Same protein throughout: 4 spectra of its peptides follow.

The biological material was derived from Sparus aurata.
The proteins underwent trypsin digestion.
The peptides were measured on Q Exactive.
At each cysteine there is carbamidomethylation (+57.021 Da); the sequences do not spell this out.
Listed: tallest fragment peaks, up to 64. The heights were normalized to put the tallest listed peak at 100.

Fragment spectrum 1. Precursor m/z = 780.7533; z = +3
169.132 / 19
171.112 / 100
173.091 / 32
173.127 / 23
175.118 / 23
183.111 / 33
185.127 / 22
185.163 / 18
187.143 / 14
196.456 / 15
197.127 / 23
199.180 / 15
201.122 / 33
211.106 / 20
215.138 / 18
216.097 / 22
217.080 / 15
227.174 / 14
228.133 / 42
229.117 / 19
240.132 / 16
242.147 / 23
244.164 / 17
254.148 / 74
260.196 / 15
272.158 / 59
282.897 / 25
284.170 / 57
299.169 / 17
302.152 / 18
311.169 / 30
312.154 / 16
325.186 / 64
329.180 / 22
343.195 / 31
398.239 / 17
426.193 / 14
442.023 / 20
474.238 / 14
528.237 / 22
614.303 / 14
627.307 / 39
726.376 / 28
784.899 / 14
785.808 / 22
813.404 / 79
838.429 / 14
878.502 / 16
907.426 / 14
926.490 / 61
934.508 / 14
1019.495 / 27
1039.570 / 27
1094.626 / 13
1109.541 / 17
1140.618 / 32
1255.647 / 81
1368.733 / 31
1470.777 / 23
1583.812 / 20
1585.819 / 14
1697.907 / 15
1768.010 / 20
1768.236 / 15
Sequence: AVTAMGILNTIDTLLSVVEDHK
Reliability: very strong, 99%
Annotated peaks:
* 171.112 = b2
* 173.091 = internal TA
* 173.127 = internal VT-28
* 183.111 = internal VT-18
* 187.143 = internal TI-28
* 197.127 = internal TI-18
* 199.180 = internal IL-28
* 201.122 = internal VT
* 215.138 = internal TI
* 216.097 = internal NT
* 217.080 = internal DT
* 227.174 = internal IL
* 228.133 = internal LN
* 229.117 = internal ID
* 244.164 = a3
* 254.148 = b3-18
* 272.158 = b3
* 284.170 = y2
* 302.152 = internal MGI
* 311.169 = internal LNT-18
* 325.186 = b4-18
* 329.180 = internal LNT
* 343.195 = b4
* 398.239 = internal GILN
* 474.238 = b5
* 528.237 = y4
* 627.307 = y5
* 726.376 = y6
* 813.404 = y7
* 926.490 = y8
* 1039.570 = y9
* 1140.618 = y10
* 1255.647 = y11
* 1368.733 = y12
* 1583.812 = y14

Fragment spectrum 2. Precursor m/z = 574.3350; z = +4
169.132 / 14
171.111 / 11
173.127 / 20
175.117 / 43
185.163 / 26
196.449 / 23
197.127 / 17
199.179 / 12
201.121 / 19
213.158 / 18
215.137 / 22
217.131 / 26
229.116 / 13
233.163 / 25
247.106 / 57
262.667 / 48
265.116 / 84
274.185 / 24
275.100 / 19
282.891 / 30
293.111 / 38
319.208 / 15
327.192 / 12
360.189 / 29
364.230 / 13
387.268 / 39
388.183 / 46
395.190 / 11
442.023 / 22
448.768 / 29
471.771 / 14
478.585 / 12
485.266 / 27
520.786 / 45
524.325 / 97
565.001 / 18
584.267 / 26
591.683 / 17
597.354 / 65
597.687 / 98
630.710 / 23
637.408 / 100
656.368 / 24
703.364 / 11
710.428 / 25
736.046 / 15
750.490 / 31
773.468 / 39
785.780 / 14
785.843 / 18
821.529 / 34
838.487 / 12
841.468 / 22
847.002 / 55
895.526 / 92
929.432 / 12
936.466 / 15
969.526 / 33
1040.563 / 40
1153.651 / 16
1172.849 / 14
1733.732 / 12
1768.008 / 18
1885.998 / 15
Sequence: EYIVPFIRPVMQALLHIVR
Reliability: very strong, 99%
Annotated peaks:
* 169.132 = internal VP-28
* 175.117 = y1
* 185.163 = internal IV-28
* 197.127 = internal VP
* 213.158 = internal IV
* 262.667 = y4^2+
* 265.116 = a2
* 274.185 = y2
* 275.100 = b2-18
* 293.111 = b2
* 319.208 = y5^2+
* 364.230 = internal LLH
* 387.268 = y3
* 388.183 = b3-18
* 524.325 = y4
* 565.001 = y14^3+
* 597.354 = y15^3+
* 597.687 = y15^3+ M+1
* 637.408 = y5
* 710.428 = internal PFIRPV
* 750.490 = y6
* 773.468 = y13^2+
* 821.529 = y7
* 838.487 = y14-17^2+
* 847.002 = y14^2+
* 895.526 = y15^2+

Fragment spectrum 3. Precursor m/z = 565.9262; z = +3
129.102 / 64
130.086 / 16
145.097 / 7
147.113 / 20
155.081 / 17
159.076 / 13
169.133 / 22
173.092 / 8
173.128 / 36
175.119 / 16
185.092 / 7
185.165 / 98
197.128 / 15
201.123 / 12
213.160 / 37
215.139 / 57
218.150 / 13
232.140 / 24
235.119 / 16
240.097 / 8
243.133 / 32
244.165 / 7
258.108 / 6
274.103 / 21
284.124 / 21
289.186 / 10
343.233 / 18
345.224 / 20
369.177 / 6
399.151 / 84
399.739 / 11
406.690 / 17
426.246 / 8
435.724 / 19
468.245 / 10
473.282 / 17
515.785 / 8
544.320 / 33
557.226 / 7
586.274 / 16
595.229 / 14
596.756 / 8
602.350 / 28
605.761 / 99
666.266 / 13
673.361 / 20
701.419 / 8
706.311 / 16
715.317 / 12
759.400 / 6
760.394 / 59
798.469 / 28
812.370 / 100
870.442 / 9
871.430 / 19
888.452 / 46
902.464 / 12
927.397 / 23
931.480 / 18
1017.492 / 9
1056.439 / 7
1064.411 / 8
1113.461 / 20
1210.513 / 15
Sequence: VLTGDPGEDPECHAAK
Reliability: very strong, 99%
Annotated peaks:
* 129.102 = y1-18
* 130.086 = y1-17
* 145.097 = y3^2+
* 147.113 = y1
* 185.165 = a2
* 201.123 = y2-17
* 213.160 = b2
* 218.150 = y2
* 274.103 = internal TGD
* 284.124 = internal PGE
* 289.186 = y3
* 399.151 = internal DPGE
* 406.690 = y7^2+
* 426.246 = y4
* 468.245 = b5-18
* 586.274 = y5
* 595.229 = internal PECHA
* 596.756 = y11-18^2+
* 605.761 = y11^2+
* 666.266 = internal PECHAA
* 715.317 = y6
* 812.370 = y7
* 927.397 = y8
* 1056.439 = y9
* 1113.461 = y10
* 1210.513 = y11
Looks chimeric with: LEQSEAQLGR, 2+, precursor 565.79. Ions: y1 175.119, y2 232.140, b2 243.133, y3 345.224, y4 473.282, y5 544.320, y6 673.361, y7 760.394, y8 888.452, y9 1017.492

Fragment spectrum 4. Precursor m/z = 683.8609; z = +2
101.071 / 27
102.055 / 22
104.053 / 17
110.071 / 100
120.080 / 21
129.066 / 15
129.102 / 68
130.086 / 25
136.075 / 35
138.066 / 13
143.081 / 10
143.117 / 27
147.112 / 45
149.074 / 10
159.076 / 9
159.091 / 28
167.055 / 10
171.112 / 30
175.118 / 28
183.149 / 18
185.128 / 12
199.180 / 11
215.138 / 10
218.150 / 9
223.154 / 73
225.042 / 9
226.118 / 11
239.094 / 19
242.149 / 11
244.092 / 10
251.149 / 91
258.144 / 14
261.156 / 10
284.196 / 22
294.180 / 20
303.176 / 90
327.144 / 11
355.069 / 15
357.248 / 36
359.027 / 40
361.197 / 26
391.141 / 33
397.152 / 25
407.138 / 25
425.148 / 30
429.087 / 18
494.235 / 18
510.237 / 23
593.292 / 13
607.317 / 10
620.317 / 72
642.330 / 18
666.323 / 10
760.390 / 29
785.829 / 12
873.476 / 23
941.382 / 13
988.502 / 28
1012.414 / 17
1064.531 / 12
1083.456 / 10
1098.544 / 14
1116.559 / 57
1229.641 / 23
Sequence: HLQDIGTLADQR
Reliability: strong, 90%
Annotated peaks:
* 101.071 = imm. Q
* 110.071 = imm. H
* 175.118 = y1
* 223.154 = a2
* 251.149 = b2
* 303.176 = y2
* 361.197 = b3-18
* 494.235 = b4
* 607.317 = b5
* 760.390 = y7
* 873.476 = y8
* 988.502 = y9
* 1064.531 = b10
* 1098.544 = y10-18
* 1116.559 = y10
* 1229.641 = y11

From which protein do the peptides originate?
Importin 7 (IPO7, A0A671WA35).

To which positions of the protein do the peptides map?
EYIVPFIRPVMQALLHIVR (533-551), AVTAMGILNTIDTLLSVVEDHK (605-626), VLTGDPGEDPECHAAK (725-740), HLQDIGTLADQR (992-1003).

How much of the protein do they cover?
covered=69; length=1051 residues; coverage=7%